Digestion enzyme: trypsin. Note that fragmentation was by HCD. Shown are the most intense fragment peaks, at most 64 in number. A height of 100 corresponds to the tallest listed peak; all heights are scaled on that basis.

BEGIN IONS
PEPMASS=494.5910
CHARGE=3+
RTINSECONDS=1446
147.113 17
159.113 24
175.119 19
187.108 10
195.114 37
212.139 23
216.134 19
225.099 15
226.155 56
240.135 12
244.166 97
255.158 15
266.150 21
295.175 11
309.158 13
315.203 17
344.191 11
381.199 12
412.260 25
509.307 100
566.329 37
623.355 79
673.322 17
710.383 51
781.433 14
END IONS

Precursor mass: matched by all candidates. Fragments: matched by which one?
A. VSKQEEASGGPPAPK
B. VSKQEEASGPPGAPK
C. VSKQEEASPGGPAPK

Best fit: A
A count of matched b and y ions gives 10 for A, 8 for B and 8 for C.

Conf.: very high
Identified fragments:
y1	147.113
a2	159.113
b2	187.108
int PP	195.114
int SK	216.134
y2-H2O	226.155
y2	244.166
y5++	255.158
int PPA	266.150
int GGPP	309.158
b3	315.203
int SKQ	344.191
y4	412.260
y5	509.307
y6	566.329
y7	623.355
y8	710.383